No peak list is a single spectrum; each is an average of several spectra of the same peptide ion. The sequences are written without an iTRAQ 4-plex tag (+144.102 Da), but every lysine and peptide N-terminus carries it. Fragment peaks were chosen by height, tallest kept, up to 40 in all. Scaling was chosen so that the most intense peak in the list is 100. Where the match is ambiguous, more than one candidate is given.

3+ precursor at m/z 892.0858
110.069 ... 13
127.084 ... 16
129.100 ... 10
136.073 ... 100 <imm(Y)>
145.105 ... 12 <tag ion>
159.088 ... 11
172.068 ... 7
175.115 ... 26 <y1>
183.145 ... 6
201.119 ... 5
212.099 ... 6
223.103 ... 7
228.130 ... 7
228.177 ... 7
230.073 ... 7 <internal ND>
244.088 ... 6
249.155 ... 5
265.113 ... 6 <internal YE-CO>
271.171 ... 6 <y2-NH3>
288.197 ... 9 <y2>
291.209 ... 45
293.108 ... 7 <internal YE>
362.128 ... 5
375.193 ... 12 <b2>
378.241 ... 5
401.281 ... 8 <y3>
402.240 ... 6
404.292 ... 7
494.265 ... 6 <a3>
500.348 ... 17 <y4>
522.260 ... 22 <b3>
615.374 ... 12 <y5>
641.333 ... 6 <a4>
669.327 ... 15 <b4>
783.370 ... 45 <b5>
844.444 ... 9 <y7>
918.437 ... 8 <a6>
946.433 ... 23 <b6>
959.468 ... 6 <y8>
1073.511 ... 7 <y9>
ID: TEFFNYIYESYNDNDDVIIR
Posterior probability: 0.99
Mods: only the fixed ones
Formula: C119[13C]3H172N27[15N]O40
Monoisotopic mass: 2673.2357 Da
Share of listed intensity explained: 68%
Bonds covered: 13 of 19
Stretches of unproven order: T1-E2, I7-Y11, N14-D15

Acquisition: The sample material stems from Plasmodium falciparum. Fragmentation was carried out by HCD.